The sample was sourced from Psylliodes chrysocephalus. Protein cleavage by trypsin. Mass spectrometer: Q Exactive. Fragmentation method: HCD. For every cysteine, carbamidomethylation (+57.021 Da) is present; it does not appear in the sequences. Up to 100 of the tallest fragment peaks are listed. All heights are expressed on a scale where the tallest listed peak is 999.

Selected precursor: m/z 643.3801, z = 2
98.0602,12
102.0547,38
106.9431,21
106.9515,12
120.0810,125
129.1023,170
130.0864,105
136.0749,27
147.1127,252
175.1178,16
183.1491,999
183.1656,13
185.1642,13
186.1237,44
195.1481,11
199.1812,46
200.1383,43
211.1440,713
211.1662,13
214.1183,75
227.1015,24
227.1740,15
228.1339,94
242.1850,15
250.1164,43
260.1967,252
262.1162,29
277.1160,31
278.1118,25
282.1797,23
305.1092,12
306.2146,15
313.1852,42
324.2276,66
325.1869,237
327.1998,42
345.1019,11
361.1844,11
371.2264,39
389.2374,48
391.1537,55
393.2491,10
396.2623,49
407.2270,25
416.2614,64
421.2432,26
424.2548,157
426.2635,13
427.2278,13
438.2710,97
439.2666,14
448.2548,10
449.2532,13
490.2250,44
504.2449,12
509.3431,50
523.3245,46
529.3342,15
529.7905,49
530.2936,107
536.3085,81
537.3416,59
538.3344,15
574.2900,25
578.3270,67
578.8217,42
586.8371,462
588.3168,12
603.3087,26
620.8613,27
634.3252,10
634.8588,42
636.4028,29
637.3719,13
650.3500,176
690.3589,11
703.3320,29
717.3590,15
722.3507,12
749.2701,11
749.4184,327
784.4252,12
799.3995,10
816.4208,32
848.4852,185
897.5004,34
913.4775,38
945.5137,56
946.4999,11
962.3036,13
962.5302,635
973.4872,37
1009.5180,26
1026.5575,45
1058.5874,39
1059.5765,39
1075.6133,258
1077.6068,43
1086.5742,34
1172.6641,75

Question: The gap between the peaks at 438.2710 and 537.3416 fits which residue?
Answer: Spacing 99.0706 -> valine (V), residue mass 99.0684.

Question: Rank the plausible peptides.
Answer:
* LPINVVNFEIK, confident, 99%

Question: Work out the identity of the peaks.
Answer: 147.1127 = y1; 260.1967 = y2; 389.2374 = y3; 536.3085 = y4; 650.3500 = y5; 749.4184 = y6; 848.4852 = y7; 962.5302 = y8; 1075.6133 = y9; 1172.6641 = y10; 586.8371 = y10++; 211.1440 = b2; 324.2276 = b3; 438.2710 = b4; 537.3416 = b5; 636.4028 = b6; 1026.5575 = b9; 129.1023 = y1-H2O; 130.0864 = y1-NH3; 242.1850 = y2-H2O; 371.2264 = y3-H2O; 1058.5874 = y9-NH3; 578.3270 = y10-NH3++; 306.2146 = b3-H2O; 421.2432 = b4-NH3; 183.1491 = a2; 509.3431 = a5; 186.1237 = int(NV-CO); 200.1383 = int(IN-CO); 214.1183 = int(NV); 228.1339 = int(IN); 262.1162 = int(NF); 277.1160 = int(FE); 313.1852 = int(NVV); 325.1869 = int(PIN); 327.1998 = int(INV); 361.1844 = int(VNF); 424.2548 = int(PINV); 427.2278 = int(NVVN); 504.2449 = int(NFEI); 523.3245 = int(PINVV); 102.0547 = imm. E; 120.0810 = imm. F

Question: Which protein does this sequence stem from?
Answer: Dihydropyrimidine dehydrogenase [NADP(+)] (PSYICH_LOCUS12909, A0A9P0D0K9), residues 231 to 241.